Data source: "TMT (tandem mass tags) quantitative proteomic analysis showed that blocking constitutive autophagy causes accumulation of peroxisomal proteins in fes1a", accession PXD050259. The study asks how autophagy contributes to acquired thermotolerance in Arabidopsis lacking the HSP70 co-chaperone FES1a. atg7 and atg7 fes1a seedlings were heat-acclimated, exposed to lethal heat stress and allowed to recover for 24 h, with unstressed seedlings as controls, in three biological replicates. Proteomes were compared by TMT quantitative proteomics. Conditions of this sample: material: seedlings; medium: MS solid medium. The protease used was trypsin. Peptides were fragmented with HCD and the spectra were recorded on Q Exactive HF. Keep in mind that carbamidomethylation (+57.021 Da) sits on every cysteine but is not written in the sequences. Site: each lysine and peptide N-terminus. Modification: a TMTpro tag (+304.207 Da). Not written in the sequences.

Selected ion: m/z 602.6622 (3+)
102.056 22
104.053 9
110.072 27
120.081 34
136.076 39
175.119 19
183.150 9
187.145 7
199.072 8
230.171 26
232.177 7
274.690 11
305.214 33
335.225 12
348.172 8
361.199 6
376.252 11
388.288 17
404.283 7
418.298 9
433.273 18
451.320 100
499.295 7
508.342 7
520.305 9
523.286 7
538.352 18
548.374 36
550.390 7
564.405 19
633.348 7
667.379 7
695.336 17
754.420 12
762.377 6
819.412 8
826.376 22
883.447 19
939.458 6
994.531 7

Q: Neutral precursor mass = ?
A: The neutral mass is 1804.965 Da, from (m/z − 1.00728) × 3.

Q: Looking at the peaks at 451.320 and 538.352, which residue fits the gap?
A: Spacing 87.032 -> serine (S), residue mass 87.032.

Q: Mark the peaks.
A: {"y1": 451.320, "y2": 538.352, "y4": 754.420, "b1": 376.252, "b2": 523.286, "b4": 695.336, "b5": 826.376, "b6": 939.458, "b5-CH4SO": 762.377, "immonium E": 102.056, "immonium M": 104.053, "intact tag": 305.214}

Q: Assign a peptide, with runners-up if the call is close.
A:
1. AM(+15.99)N(+0.98)GMLLSESK (95%)

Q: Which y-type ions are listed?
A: y1, y2 and y4.

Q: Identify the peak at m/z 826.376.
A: The peak at m/z 826.376 belongs to b5, i.e. the first 5 residues (AMNGM), charge 1+.

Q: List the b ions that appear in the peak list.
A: b1, b2, b4, b5 and b6.